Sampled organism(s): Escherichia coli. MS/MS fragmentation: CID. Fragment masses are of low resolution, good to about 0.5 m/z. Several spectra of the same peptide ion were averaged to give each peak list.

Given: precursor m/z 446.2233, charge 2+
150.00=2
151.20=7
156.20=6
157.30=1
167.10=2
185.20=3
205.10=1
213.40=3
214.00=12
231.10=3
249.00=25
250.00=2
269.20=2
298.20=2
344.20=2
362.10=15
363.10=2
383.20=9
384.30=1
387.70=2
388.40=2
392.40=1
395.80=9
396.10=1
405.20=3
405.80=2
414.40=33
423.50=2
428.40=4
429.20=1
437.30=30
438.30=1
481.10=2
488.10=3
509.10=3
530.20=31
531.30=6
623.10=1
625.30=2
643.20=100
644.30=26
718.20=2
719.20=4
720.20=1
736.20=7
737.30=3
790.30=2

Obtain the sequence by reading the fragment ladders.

The precursor m/z of 446.2233 at charge 2+ translates to a neutral mass of 890.432 Da.

From a start of water plus a proton (19.018), the y ions read from the C-terminal end:
y1 156.20: +137.18 = H
y2 269.20: +113.00 = L/I
y3 383.20: +114.00 = N
y4 530.20: +147.00 = F
y5 643.20: +113.00 = L/I
y6 790.30: +147.10 = a mass that would fit F, or M(+15.99)
From: last y ion; to: whole peptide (MH+); difference: 101.14 = T

The b series is read from the N-terminus and starts from a proton (1.007):
b2 249.00: +247.99 = a gap (could be F + T, or M(+15.99) + T, in either order)
b3 362.10: +113.10 = L/I
b4 509.10: +147.00 = F
b6 736.20: +227.10 = a gap (could be A + R, or K/Q + V, or L/I + N, in either order)
MH+ less water exceeds the last b ion by 137.23, corresponding to H

Result: T[147.10]LFNLH, incomplete where a mass is shown. I and L are not distinguished.

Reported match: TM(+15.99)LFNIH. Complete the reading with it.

Gap 147.10 -> M(+15.99) (147.035)
Calculated mass 890.432 Da; observed 890.432 Da.

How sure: near certain, 99%
Ions assigned:
y1 156.20
b2-H2O 231.10
b2 249.00
y2 269.20
b3-H2O 344.20
b3 362.10
b3 iso1 363.10
y3 383.20
y3 iso1 384.30
y6++ 395.80
precursor-H2O++ 437.30
a4 481.10
b4 509.10
y4 530.20
y4 iso1 531.30
y5 643.20
y5 iso1 644.30
b6-H2O 718.20
b6-NH3 719.20
b6-NH3 iso1 720.20
b6 736.20
b6 iso1 737.30
y6 790.30